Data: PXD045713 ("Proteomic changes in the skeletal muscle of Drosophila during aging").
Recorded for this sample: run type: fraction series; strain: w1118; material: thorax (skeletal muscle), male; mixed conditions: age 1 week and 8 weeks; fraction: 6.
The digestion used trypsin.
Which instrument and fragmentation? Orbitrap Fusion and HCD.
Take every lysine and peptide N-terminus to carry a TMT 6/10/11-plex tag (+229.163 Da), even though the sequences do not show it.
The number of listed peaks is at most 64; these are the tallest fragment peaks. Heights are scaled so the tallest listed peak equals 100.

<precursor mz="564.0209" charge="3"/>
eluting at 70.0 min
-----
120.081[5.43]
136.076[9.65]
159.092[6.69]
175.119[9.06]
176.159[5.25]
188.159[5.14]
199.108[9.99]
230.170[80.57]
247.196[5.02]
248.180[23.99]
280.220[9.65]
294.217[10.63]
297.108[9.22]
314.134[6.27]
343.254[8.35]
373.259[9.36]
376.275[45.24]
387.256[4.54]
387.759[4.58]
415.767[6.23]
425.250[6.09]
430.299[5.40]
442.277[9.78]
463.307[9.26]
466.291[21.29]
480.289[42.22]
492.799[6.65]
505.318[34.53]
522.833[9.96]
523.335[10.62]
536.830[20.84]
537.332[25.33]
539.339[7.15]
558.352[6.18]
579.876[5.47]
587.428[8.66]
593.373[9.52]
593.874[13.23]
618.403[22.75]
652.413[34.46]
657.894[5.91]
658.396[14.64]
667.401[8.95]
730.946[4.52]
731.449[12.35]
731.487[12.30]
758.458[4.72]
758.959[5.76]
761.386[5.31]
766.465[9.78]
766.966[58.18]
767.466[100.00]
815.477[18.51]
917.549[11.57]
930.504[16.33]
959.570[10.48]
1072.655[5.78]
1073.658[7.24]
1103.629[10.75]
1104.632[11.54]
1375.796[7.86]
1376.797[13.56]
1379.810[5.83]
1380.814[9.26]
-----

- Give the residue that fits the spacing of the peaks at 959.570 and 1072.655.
  The spacing comes out at 113.085. That corresponds to leucine or isoleucine (L/I), residue mass 113.084.

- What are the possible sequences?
  KWGELIEK
Confidence: firm
Runners-up: none in contention

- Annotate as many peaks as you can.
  {"159.092": "Imm-W", "230.170": "tag ion", "294.217": "b1 2+", "376.275": "y1", "387.256": "b2 2+", "387.759": "b2 2+ 13C", "415.767": "b3 2+", "480.289": "b4 2+", "505.318": "y2", "536.830": "b5 2+", "537.332": "b5 2+ 13C", "587.428": "b1", "593.373": "b6 2+", "593.874": "b6 2+ 13C", "618.403": "y3", "657.894": "b7 2+", "731.487": "y4", "917.549": "y6", "959.570": "b4", "1072.655": "b5", "1073.658": "b5 13C", "1103.629": "y7", "1104.632": "y7 13C"}

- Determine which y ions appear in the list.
  y1, y2, y3, y4, y6 and y7.